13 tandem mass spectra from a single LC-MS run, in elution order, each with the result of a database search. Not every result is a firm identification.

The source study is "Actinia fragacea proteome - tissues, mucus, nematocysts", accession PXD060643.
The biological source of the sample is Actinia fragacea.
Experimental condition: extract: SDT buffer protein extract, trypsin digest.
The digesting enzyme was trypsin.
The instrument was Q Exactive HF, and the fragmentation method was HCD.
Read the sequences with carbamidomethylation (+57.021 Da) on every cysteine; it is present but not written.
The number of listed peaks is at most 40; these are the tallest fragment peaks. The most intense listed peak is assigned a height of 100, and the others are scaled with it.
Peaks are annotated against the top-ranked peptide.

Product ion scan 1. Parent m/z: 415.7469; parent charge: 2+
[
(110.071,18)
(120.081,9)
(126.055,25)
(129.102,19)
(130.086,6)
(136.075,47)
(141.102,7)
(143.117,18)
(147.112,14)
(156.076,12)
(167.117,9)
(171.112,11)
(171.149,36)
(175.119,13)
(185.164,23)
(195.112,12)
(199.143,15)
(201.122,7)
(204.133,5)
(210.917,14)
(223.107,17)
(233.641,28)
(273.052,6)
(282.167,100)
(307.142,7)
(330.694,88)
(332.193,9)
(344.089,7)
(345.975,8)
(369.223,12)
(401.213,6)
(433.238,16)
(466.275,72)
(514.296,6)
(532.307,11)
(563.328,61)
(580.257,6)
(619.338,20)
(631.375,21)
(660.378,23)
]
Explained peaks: y5^2 282.167 | y6^2 330.694 | y4 466.275 | y5 563.328 | y4^2 233.641 | y6 660.378 | a2 143.117 | y1 175.119 | y3 369.223 | internal-PP 195.112 | b2 171.112 | internal-PP-CO 167.117
Match: VAPPPPPR (prob. 0.80) / anything else (prob. 0.20)

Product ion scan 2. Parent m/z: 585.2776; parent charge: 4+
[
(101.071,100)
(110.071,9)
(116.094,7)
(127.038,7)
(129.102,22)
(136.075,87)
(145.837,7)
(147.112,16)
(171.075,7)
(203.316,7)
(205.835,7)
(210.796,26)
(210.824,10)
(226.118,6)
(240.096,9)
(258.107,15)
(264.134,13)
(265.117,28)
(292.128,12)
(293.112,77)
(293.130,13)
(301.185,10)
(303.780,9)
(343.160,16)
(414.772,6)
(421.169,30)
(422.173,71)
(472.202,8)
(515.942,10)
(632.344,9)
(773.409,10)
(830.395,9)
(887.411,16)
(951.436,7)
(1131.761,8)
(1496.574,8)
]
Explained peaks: none made
Match: no confident match

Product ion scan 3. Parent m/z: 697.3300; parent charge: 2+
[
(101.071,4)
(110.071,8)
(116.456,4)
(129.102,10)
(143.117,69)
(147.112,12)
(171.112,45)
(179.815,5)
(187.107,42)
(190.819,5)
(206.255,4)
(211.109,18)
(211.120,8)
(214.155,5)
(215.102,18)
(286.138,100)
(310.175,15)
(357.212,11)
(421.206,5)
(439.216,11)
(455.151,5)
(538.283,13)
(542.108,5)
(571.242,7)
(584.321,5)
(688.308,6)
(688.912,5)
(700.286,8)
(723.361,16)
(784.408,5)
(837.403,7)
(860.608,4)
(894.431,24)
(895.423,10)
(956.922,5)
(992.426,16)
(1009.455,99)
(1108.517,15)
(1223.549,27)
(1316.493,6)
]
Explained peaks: b3 286.138 | a2 143.117 | b2 171.112 | y10 1223.549 | y2 310.175 | y9 1108.517 | y1 147.112 | y1-H2O 129.102 | immonium H 110.071
Match: GLDHKSNCATYK (prob. 0.25) / anything else (prob. 0.75)

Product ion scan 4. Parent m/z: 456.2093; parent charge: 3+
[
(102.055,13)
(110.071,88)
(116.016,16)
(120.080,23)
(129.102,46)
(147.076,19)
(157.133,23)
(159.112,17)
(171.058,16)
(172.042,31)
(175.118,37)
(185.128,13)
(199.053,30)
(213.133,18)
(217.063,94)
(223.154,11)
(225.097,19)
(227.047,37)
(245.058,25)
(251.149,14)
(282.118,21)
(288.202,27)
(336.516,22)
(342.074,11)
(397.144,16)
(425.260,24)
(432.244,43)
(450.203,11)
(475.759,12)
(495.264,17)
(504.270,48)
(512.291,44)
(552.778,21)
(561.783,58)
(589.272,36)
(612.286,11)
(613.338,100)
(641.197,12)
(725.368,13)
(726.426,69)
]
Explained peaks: none made
Match: no peptide assigned

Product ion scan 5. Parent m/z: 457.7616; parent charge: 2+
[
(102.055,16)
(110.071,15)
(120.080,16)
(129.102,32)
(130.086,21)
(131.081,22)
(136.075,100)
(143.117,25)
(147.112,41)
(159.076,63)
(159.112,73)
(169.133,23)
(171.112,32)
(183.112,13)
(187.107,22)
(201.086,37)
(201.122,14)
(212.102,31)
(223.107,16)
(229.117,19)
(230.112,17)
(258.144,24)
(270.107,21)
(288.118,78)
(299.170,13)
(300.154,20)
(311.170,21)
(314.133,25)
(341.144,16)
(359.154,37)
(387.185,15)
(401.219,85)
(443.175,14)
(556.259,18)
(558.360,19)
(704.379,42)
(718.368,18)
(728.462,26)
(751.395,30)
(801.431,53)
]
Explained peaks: y7^2 401.219 | y7 801.431 | y6 704.379 | y1 147.112 | y1-H2O 129.102 | internal-PTD 314.133 | y1-NH3 130.086 | b5 556.259 | immonium E 102.055 | internal-PTDE 443.175
Match: IPTDELVK (prob. 0.85) / anything else (prob. 0.15)
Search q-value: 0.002

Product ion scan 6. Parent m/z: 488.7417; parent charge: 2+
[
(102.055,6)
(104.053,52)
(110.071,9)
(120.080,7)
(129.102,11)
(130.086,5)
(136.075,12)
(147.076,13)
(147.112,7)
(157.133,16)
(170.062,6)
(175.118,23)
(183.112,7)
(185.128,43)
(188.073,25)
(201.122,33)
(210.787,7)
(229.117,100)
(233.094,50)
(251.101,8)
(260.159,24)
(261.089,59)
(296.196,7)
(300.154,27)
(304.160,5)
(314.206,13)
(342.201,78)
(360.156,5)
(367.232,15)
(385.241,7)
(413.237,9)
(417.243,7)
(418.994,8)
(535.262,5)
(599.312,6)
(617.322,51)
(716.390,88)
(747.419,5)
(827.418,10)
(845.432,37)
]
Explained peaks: internal-EV 229.117 | y6 716.390 | b2 261.089 | immonium M 104.053 | y5 617.322 | a2 233.094 | internal-AL 185.128 | y7 845.432 | internal-EV-CO 201.122 | internal-VEA 300.154 | y1 175.118 | internal-AL-CO 157.133 | y7-H2O 827.418 | internal-VEAL 413.237 | y3 417.243 | y5-H2O 599.312 | immonium E 102.055 | y2 304.160 | b3 360.156
Match: MEVEALER (prob. 0.95)
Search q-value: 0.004

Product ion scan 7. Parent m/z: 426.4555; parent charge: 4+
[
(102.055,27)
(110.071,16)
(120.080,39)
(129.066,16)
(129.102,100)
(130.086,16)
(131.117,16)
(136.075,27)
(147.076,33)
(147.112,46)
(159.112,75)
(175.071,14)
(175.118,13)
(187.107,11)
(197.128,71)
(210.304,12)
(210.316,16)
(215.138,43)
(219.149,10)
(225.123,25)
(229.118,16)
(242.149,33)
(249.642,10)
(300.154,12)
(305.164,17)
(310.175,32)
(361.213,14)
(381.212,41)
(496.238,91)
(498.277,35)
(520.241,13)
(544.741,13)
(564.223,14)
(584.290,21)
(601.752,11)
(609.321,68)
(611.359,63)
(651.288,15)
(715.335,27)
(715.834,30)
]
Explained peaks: none made
Match: unidentified

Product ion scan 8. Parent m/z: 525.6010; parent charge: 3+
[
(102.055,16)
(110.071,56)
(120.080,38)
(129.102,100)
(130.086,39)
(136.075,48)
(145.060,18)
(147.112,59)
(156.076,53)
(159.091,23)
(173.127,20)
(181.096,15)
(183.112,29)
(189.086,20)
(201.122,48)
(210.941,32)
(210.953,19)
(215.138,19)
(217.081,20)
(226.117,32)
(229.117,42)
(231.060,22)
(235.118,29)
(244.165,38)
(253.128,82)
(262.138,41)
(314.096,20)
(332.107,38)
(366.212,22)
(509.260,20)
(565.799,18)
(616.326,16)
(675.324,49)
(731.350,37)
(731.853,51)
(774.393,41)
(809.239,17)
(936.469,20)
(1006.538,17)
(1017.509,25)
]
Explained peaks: none made
Match: no confident match

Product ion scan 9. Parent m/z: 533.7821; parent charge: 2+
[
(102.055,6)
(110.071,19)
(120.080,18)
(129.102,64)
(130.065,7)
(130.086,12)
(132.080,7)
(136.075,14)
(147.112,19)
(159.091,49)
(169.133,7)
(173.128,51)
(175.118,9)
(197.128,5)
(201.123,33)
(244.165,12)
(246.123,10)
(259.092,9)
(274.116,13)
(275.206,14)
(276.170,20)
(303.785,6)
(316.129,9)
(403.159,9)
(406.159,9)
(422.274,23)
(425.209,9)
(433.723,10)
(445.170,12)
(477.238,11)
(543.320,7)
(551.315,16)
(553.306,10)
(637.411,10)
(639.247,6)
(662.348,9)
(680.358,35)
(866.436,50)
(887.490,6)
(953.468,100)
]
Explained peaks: y7 953.468 | y1-H2O 129.102 | a2 173.128 | y6 866.436 | immonium W 159.091 | y5 680.358 | b2 201.123 | y3 422.274 | internal-FK 276.170 | y1 147.112 | immonium F 120.080 | y4 551.315 | y2 275.206 | internal-SW 274.116 | internal-WEE 445.170 | y1-NH3 130.086 | y7^2 477.238 | internal-SW-CO 246.123 | y6^2 433.723 | internal-WE 316.129 | internal-EE 259.092 | y6-NH3^2 425.209 | y5-H2O 662.348 | internal-EEF 406.159 | internal-SWE 403.159 | immonium E 102.055
Match: ISWEEFKK (prob. 0.99)
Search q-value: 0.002

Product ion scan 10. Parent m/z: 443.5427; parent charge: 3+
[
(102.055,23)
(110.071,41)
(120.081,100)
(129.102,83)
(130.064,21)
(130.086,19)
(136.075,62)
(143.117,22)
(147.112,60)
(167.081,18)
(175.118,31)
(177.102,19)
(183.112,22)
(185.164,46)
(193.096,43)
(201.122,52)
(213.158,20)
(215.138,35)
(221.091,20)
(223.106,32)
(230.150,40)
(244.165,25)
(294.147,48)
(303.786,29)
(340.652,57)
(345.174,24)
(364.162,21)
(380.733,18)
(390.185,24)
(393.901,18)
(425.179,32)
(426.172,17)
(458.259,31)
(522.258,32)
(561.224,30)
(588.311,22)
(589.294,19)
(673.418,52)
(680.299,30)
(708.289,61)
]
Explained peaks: none made
Match: no peptide assigned

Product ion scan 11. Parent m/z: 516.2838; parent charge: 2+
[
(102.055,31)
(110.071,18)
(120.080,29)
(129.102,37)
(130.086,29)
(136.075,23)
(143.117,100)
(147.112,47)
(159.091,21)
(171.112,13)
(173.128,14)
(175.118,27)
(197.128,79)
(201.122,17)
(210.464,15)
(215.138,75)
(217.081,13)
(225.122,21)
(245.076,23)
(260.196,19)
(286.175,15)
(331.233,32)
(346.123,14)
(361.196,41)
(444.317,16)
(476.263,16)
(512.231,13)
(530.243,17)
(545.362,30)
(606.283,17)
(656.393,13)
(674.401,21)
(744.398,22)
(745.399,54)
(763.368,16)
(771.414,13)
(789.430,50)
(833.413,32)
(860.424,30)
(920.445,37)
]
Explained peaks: a2 215.138 | y7 789.430 | y1 147.112 | y1-H2O 129.102 | y3 331.233 | a1 102.055 | y5 545.362 | y1-NH3 130.086 | y6 674.401 | b2-H2O 225.122 | y2 260.196 | y4 444.317 | internal-TLA 286.175 | internal-DET 346.123 | y7-H2O 771.414 | y6-H2O 656.393
Match: ELDETLAIK (prob. 0.99)
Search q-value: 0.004

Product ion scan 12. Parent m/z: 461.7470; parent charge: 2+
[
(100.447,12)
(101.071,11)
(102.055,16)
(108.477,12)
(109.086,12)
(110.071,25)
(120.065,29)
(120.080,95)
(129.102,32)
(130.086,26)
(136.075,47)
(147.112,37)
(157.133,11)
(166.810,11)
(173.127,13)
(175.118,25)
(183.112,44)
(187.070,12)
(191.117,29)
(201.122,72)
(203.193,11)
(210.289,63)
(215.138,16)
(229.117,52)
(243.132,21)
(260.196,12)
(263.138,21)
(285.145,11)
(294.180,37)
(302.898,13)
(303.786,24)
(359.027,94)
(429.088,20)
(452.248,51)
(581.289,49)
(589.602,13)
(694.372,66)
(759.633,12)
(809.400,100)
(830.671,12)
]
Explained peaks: none made
Match: unassigned

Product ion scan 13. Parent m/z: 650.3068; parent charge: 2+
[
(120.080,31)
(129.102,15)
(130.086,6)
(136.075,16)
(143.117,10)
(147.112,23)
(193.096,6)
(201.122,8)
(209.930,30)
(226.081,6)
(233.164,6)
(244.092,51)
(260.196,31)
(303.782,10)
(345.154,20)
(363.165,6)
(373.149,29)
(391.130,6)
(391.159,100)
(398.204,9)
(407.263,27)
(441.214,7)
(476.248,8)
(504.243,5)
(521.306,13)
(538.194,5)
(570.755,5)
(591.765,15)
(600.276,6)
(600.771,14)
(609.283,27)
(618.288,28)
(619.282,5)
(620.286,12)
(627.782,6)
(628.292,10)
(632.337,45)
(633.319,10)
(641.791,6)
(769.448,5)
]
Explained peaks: none made
Match: none found